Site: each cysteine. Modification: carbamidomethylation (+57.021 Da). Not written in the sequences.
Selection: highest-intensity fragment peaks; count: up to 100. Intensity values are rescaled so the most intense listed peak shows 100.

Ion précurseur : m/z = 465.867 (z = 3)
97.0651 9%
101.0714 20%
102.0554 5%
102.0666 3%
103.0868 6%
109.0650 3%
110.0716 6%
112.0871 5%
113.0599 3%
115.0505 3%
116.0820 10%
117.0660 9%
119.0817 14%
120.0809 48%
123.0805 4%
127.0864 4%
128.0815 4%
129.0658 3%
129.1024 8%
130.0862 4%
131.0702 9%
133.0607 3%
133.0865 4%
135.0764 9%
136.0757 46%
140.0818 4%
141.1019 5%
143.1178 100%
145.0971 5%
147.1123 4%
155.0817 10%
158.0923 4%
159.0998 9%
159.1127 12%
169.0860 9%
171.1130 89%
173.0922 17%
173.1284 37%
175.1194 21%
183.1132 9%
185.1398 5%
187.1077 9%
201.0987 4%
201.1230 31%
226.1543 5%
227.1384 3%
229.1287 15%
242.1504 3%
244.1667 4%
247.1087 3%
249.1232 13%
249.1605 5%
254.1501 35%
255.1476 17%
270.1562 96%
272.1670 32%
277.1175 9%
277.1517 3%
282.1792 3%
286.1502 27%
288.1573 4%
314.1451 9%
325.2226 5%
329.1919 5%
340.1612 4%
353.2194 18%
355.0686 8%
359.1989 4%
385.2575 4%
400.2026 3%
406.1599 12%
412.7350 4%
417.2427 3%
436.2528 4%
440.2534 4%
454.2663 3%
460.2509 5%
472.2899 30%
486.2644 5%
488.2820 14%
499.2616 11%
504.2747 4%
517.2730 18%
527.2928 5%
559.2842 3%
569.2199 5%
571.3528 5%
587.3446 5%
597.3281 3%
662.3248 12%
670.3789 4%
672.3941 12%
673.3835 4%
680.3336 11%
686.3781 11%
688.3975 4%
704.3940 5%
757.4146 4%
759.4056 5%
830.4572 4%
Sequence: FEEYM(ox)YGTSPR
ID confidence: high
Modified residues: oxidation on M5
Bond coverage: 9 of 10
Peak annotations:
102.0554,imm. E
112.0871,imm. R-NH3
120.0809,imm. F
136.0757,imm. Y
158.0923,y(1)-NH3
175.1194,y(1)
249.1232,a(2)
255.1476,y(2)-NH3
272.1670,y(2)
277.1175,b(2)
359.1989,y(3)
406.1599,b(3)
460.2509,y(4)
499.2616,y(5)-H2O
517.2730,y(5)
569.2199,b(4)
662.3248,y(6)-H2O
680.3336,y(6)

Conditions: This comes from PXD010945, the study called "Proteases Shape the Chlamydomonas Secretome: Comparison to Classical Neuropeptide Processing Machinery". Organism of origin: Chlamydomonas reinhardtii. The sample: material: soluble secretome of mating gametes; extract: SDS-PAGE gel slice, tryptic digest. Protease: trypsin. MS used: Orbitrap Fusion.